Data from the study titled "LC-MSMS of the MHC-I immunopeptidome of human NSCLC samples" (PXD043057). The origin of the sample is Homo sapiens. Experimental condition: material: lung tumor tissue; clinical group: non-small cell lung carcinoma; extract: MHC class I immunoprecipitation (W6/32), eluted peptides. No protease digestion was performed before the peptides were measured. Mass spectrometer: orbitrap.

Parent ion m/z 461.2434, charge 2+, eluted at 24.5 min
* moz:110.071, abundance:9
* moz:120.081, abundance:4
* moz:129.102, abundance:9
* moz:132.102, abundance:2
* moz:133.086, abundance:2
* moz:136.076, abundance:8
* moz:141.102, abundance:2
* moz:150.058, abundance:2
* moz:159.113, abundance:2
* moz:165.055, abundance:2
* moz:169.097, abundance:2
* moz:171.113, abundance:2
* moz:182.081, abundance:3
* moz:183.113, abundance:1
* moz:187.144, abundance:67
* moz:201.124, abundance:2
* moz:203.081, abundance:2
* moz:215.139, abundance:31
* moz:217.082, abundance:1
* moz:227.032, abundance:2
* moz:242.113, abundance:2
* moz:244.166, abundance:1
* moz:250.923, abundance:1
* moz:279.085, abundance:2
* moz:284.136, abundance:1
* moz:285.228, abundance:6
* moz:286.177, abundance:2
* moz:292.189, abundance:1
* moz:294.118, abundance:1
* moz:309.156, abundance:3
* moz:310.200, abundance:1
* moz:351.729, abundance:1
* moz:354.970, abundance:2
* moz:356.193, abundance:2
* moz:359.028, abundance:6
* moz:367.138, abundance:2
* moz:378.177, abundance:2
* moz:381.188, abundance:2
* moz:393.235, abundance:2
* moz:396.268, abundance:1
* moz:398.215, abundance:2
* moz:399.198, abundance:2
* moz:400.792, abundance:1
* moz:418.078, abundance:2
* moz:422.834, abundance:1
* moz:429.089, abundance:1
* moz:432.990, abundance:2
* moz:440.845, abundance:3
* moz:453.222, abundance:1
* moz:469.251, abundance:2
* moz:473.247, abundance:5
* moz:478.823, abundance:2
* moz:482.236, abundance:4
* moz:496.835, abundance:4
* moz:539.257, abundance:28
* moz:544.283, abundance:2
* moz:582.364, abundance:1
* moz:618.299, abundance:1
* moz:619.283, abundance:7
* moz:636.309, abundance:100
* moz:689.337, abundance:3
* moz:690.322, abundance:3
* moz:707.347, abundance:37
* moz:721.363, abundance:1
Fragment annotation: 136.076 [imm Y] | 141.102 [int. AP-CO] | 169.097 [int. AP] | 182.081 [y1] | 187.144 [a2] | 215.139 [b2] | 242.113 [int. PGS] | 286.177 [b3] | 378.177 [y3-NH3] | 398.215 [int. PGSR] | 482.236 [y4] | 539.257 [y5] | 618.299 [y6-H2O] | 619.283 [y6-NH3] | 636.309 [y6] | 689.337 [y7-H2O] | 690.322 [y7-NH3] | 707.347 [y7]
Best match: TLAPGSRGY
Confidence in the match: high, 99%
Mods: none | Theoretical neutral mass: 920.4716 Da | Mass error: +0.7 ppm | Share of listed intensity explained: 74% | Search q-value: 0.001 | Species: Homo sapiens | Observed mass: 920.472 Da | Residues whose order the peaks leave open: T1-L2, S6-G8